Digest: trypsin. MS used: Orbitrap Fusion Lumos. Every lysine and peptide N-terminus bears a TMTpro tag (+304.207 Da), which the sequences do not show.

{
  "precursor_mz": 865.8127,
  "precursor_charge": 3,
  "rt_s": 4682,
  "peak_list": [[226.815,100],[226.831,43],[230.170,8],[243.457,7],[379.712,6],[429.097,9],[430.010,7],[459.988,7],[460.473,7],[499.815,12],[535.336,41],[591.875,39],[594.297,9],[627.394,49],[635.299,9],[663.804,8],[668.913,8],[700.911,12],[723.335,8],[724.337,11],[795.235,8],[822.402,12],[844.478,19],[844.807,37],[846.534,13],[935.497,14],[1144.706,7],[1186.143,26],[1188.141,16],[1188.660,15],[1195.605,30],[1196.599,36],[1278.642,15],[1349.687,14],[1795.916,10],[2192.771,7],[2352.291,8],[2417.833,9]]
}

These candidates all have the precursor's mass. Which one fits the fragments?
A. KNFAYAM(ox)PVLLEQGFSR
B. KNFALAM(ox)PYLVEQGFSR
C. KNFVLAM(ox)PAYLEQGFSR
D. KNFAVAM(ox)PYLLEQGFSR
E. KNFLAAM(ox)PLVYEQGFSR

B, which is KNFALAM(ox)PYLVEQGFSR. Matched ions (b and y): 4 for A, 10 for B, 3 for C, 4 for D and 7 for E.

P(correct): 0.99
Peak annotations:
mz,ion
499.815,b(3)++
535.336,b(4)++
591.875,b(5)++
594.297,y(5)
627.394,b(6)++
700.911,b(7)++
723.335,y(6)
822.402,y(7)
844.478,prec-CH4SO+++
844.807,prec-CH4SO+++ M+1
935.497,y(8)
1195.605,y(10)
1196.599,y(10) M+1
1278.642,y(11)-CH4SO
1349.687,y(12)-CH4SO